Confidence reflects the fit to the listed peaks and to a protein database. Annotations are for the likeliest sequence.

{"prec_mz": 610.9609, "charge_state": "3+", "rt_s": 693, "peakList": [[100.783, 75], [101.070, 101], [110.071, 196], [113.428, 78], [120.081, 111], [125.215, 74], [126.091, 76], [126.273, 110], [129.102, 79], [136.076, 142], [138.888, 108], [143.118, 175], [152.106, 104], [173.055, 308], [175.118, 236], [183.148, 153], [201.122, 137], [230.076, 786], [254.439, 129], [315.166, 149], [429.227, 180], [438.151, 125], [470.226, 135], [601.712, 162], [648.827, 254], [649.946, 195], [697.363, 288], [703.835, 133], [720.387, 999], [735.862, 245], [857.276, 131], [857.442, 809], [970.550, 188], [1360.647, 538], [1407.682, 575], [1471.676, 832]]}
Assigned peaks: 175.118 y1; 720.387 y6; 857.442 y7; 429.227 y7^2; 1360.647 y11; 173.055 b2; 230.076 b3; 1471.676 y12-NH3; 101.070 imm(Q); 110.071 imm(H)
Best candidate: DGGLQNM[Oxidation]ELHGMIMLR
Estimated probability: 0.90
Alternatives: none in contention
Modified residues: oxidation on M7; Formula: C75H127N23O24S3; Backbone bonds with an ion: 6 of 15; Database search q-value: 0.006; Residues the ladder does not order: D1-G2, L4-Q5, N6-L9, G11-L15

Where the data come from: Cell lysate digested and fractionated offline (about 48 fractions); fractions analysed by LC-MS/MS on an Orbitrap Fusion Lumos, processed with MaxQuant. Proteins were cut into peptides with trypsin. Run on Orbitrap Fusion Lumos.